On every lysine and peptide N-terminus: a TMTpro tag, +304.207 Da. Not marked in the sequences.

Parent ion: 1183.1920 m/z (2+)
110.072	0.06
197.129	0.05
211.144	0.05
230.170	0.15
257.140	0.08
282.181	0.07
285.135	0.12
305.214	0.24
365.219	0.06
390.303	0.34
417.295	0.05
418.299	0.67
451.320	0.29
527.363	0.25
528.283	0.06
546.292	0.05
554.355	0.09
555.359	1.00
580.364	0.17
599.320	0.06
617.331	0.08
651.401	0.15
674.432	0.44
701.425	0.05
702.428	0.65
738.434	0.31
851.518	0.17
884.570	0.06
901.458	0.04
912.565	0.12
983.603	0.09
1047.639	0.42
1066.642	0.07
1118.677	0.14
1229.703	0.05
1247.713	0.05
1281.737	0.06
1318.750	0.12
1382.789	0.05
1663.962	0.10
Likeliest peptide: IHFPLATYAPVISAEK [very high]
Molecular formula: C100[13C]14H179N21[15N]4O28; Calculated mass: 2364.3702 Da; Mass error: -0.3 ppm; Bond coverage: 13 of 15
Assignments:
451.320: y(1)
580.364: y(2)
651.401: y(3)
738.434: y(4)
851.518: y(5)
1047.639: y(7)
1118.677: y(8)
1281.737: y(9)
1382.789: y(10)
1663.962: y(13)
418.299: b(1)
555.359: b(2)
702.428: b(3)
912.565: b(5)
983.603: b(6)
1247.713: b(8)
1318.750: b(9)
1066.642: b(7)-H2O
1229.703: b(8)-H2O
390.303: a(1)
527.363: a(2)
674.432: a(3)
884.570: a(5)
197.129: internal-PV
211.144: internal-PL
257.140: internal-HF-CO
282.181: internal-PLA
285.135: internal-HF
546.292: internal-PLATY
617.331: internal-PLATYA
110.072: imm. H
305.214: cleaved tag

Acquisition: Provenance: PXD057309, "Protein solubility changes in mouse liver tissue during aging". The origin of the sample is Mus musculus. Recorded for this sample: run type: fraction series; material: liver; fraction: 15. Protease: trypsin. Acquisition details: instrument Orbitrap Exploris 480, fragmentation HCD.